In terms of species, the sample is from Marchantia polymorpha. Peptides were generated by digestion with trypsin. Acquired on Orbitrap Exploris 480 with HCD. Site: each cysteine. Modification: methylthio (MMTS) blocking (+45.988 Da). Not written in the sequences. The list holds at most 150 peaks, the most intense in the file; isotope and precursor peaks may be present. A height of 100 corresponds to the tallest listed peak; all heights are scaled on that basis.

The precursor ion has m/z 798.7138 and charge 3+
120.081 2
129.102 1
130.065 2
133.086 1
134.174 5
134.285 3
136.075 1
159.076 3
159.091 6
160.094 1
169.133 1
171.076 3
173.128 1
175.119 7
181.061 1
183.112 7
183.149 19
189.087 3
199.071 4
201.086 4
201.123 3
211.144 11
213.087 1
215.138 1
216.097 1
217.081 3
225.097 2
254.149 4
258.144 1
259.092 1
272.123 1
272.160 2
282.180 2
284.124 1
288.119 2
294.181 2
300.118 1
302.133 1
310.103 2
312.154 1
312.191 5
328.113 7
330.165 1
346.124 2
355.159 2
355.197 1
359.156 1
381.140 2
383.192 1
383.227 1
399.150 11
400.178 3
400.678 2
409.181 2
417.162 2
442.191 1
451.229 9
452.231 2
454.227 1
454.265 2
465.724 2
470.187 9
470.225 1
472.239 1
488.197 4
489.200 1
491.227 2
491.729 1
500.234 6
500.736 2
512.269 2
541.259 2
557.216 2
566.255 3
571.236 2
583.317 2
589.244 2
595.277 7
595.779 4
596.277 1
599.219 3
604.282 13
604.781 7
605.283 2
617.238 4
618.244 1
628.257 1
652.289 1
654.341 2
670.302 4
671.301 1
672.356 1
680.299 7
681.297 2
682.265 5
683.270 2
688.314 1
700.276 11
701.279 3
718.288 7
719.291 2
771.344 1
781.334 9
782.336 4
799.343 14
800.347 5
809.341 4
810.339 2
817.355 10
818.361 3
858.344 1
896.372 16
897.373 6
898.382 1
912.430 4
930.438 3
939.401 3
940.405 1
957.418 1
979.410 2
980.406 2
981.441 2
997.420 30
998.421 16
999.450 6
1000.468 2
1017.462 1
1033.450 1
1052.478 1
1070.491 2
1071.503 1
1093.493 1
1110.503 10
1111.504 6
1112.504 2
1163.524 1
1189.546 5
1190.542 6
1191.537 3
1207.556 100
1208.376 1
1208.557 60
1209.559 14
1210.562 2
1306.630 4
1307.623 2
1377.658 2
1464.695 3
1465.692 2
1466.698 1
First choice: ESEAAETVISAVPLTSENDFER
How sure: 0.99
Mods: none
Bond coverage: 19 of 21
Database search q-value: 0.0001
Protein's organism: Marchantia polymorpha
Precursor neutral mass: 2393.120 Da
Order not fixed by the main ion series: E1-S2, F20-E21
Fragment matches: immonium F = 120.081, int. SA = 159.076, int. TV-28 = 173.128, y1 = 175.119, int. TV-18 = 183.112, int. PL-28 = 183.149, a2 = 189.087, b2-18 = 199.071, int. EA = 201.086, int. TV = 201.123, int. PL = 211.144, int. LT = 215.138, b2 = 217.081, int. ISA-18 = 254.149, int. SAV = 258.144, int. EAA = 272.123, int. ISA = 272.160, int. AET-18 = 284.124, int. SEA = 288.119, int. PLT-18 = 294.181, int. AET = 302.133, int. ETV-18 = 312.154, int. PLT = 312.191, b3-18 = 328.113, int. ETV = 330.165, b3 = 346.124, int. SAVP = 355.197, int. SEAA = 359.156, b4-18 = 399.150, b4 = 417.162, y3 = 451.229, y3 iso1 = 452.231, b5-18 = 470.187, b5 = 488.197, b5 iso1 = 489.200, y4 = 566.255, a6 = 589.244, y10-18^2 = 595.277, y10-18^2 iso1 = 595.779, y10-18^2 iso2 = 596.277, y10^2 = 604.282, y10^2 iso1 = 604.781, y10^2 iso2 = 605.283, b6 = 617.238, b6 iso1 = 618.244, y5 = 680.299, y5 iso1 = 681.297, b7-18 = 700.276, b7-18 iso1 = 701.279, b7 = 718.288, b7 iso1 = 719.291, y6 = 809.341, y6 iso1 = 810.339, b8 = 817.355, b8 iso1 = 818.361, y7 = 896.372, y7 iso1 = 897.373, y7 iso2 = 898.382, b9-18 = 912.430, b9 = 930.438, y8-18 = 979.410, y8-18 iso1 = 980.406, y8 = 997.420, y8 iso1 = 998.421, b10 = 1017.462, b11-18 = 1070.491, b11-18 iso1 = 1071.503, y9 = 1110.503, y9 iso1 = 1111.504, y9 iso2 = 1112.504, y10-18 = 1189.546, y10-18 iso1 = 1190.542, y10-18 iso2 = 1191.537, y10 = 1207.556, y10 iso1 = 1208.557, y10 iso2 = 1209.559, y10 iso3 = 1210.562, y11 = 1306.630, y11 iso1 = 1307.623, y12 = 1377.658, y13 = 1464.695, y13 iso1 = 1465.692, y13 iso2 = 1466.698